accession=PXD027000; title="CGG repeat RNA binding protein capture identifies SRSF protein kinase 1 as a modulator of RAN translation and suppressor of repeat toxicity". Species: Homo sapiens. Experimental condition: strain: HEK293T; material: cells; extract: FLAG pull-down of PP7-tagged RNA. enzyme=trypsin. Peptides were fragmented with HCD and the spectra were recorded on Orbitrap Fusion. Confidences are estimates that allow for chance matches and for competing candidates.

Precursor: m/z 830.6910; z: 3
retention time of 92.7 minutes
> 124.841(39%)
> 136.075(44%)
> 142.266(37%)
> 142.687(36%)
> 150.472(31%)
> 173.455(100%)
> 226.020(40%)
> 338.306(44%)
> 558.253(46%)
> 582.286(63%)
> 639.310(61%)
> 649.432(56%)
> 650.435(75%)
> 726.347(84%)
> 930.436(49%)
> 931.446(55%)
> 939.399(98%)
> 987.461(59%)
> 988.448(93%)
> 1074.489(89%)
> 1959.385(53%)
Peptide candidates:
* QDHPSSMGVYGQESGGFSGPGENR[+10.0083] | 90%
Modified residues: a heavy SILAC label on R24
Elemental formula: C96[13C]6H150N28[15N]4O39S
Calculated mass: 2489.0541 Da
Precursor mass error: -1.2 ppm
Intensity explained: 48%
Cleavages seen: 7 of 23
Source protein: RNA-binding protein EWS (EWSR1, Q01844)
Organism: Homo sapiens
Order not shown by the fragments: Q1-V9, Y10-E13, G16-F17, P20-R24
Explained peaks: Y immonium (136.08), y5 (582.29), y6 (639.31), y7 (726.35), y9 (930.44), y9 isotope (931.45), b9 (939.40), y10 (987.46), y11 (1074.49)